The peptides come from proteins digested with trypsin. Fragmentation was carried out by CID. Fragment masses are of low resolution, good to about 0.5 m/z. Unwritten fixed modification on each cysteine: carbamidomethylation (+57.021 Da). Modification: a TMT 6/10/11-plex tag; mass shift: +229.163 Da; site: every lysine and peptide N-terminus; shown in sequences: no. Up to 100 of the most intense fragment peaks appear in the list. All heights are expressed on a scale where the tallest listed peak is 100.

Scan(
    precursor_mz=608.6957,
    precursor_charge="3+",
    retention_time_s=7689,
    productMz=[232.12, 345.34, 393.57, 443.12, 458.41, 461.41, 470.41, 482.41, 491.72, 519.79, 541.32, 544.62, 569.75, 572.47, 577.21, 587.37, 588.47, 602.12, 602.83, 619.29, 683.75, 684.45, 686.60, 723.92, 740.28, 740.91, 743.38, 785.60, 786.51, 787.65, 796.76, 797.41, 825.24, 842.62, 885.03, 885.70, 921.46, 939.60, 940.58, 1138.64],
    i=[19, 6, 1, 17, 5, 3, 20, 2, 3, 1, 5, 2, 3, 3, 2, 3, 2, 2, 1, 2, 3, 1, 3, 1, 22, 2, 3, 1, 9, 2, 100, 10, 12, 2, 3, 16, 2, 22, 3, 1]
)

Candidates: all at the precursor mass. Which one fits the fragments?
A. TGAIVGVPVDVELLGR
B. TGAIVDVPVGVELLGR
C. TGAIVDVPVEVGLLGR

B
Count the b and y ions that match: 9 for A, 16 for B and 13 for C.

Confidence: confident
Peak labels:
* 232.12 = y2
* 345.34 = y3
* 458.41 = y4
* 461.41 = y9-H2O(2+)
* 470.41 = y9(2+)
* 491.72 = b8(2+)
* 541.32 = b9(2+)
* 569.75 = b10(2+)
* 572.47 = b4
* 587.37 = y5
* 619.29 = b11(2+)
* 686.60 = y6
* 740.28 = b13(2+)
* 743.38 = y7
* 786.51 = b6
* 787.65 = b6 M+1
* 796.76 = b14(2+)
* 842.62 = y8
* 885.70 = b7
* 939.60 = y9
* 940.58 = y9 M+1